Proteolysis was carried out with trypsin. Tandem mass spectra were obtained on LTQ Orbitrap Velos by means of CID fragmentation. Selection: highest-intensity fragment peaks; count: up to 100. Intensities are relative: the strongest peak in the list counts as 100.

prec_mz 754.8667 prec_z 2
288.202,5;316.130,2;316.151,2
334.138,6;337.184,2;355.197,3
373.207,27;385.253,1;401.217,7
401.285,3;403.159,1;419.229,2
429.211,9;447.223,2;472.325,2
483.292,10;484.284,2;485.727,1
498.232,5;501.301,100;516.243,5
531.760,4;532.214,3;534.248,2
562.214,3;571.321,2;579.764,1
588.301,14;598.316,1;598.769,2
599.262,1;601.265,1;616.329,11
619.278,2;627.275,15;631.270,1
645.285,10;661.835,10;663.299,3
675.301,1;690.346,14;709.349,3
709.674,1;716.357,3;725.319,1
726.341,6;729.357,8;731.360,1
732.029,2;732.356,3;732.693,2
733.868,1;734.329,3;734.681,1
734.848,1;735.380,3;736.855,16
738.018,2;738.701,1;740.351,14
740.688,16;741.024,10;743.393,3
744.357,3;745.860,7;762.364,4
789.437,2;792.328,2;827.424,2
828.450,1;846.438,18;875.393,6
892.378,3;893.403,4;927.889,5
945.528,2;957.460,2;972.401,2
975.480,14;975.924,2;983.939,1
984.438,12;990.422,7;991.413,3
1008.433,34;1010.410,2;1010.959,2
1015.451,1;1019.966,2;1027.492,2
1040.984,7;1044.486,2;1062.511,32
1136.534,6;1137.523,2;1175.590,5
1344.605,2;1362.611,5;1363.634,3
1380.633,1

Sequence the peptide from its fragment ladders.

Precursor neutral mass is 1507.719 Da (m/z 754.8667, charge state 2+).

y ions in order from the C-terminus, measured from water plus a proton (19.018):
y ion 373.207: +354.189 = residues not identified by this step
y ion 501.301: +128.094 = K
y ion 616.329: +115.028 = D
y ion 846.438: +230.109 = a gap consistent with E + T, or M + V
y ion 975.480: +129.042 = E
y ion 1062.511: +87.031 = S
y ion 1175.590: +113.079 = L/I
Between the last y ion and the whole peptide (MH+): 333.14 = a gap consistent with F + W

b ladder (N-terminus first), start = proton (1.007):
b ion 334.138: +333.131 = a gap consistent with F + W, or M(+15.99) + W
b ion 447.223: +113.085 = L/I
b ion 663.299: +216.076 = a gap consistent with C + L/I, or D + T, or E + S
b ion 762.364: +99.065 = V
b ion 893.403: +131.039 = M
b ion 1008.433: +115.030 = D
b ion 1136.534: +128.101 = K
b ion 1362.611: +226.077 = a gap consistent with E + P
Difference between MH+ less water and the last b ion: 128.10 = K

That gives (333.131 Da)LSEVMDK(226.077 Da)K; these steps do not settle the rest. I and L are not distinguished.

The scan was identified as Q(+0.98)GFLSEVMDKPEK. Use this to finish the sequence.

333.131 = Q(+0.98)GF (calculated 333.132)
226.077 = PE (calculated 226.095)
Whole peptide: calculated 1507.723 Da, measured 1507.719.

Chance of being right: 99%
Assignments: {"316.13": "b3-H2O", "316.15": "int. SEV", "334.14": "b3", "355.20": "y3-H2O", "373.21": "y3", "419.23": "a4", "429.21": "b4-H2O", "447.22": "b4", "483.29": "y4-H2O", "501.30": "y4", "516.24": "b5-H2O", "531.76": "y9(2+)", "588.30": "y10(2+)", "598.32": "y5-H2O", "616.33": "y5", "645.29": "b6-H2O", "661.84": "y11(2+)", "663.30": "b6", "690.35": "y12(2+)", "729.36": "y6-H2O", "744.36": "b7-H2O", "745.86": "precursor-H2O(2+)", "762.36": "b7", "846.44": "y7", "875.39": "b8-H2O", "893.40": "b8", "957.46": "y8-H2O", "975.48": "y8", "990.42": "b9-H2O", "991.41": "b9-NH3", "1008.43": "b9", "1062.51": "y9", "1136.53": "b10", "1175.59": "y10", "1344.61": "b12-H2O", "1362.61": "b12"}